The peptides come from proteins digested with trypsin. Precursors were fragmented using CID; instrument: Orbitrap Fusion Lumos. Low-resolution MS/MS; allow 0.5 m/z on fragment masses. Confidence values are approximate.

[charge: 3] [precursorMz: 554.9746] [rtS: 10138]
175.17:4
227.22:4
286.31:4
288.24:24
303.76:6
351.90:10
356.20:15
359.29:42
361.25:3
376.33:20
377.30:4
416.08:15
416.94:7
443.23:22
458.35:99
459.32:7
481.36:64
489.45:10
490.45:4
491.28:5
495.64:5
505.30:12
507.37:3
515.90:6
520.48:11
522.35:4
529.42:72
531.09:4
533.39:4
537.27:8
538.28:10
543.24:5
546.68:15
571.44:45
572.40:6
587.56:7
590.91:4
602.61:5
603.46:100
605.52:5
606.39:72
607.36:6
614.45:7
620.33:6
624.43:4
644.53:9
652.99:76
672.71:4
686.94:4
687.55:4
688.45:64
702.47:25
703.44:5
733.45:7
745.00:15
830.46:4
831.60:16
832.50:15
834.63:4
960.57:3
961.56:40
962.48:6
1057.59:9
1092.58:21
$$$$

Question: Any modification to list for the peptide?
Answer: Yes. Reportable: a TMT 6/10/11-plex tag on the N-terminus.

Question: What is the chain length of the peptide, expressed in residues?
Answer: 12 residues in total.

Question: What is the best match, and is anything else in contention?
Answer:
1. (tmt)-NVYPEEMIVALR | high, 99%

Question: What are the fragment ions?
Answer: 175.17 = y1 | 286.31 = y5(2+) | 288.24 = y2 | 351.90 = y6(2+) | 359.29 = y3 | 443.23 = b2 | 458.35 = y4 | 459.32 = y4+i | 520.48 = y9-H2O(2+) | 529.42 = y9(2+) | 546.68 = b7(2+) | 571.44 = y5 | 572.40 = y5+i | 603.46 = b8(2+) | 606.39 = b3 | 607.36 = b3+i | 652.99 = b9(2+) | 688.45 = b10(2+) | 702.47 = y6 | 745.00 = b11(2+) | 831.60 = y7 | 960.57 = y8 | 961.56 = b6 | 962.48 = b6+i | 1057.59 = y9 | 1092.58 = b7

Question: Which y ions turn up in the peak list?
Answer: y1, y2, y3, y4, y5, y6, y7, y8 and y9.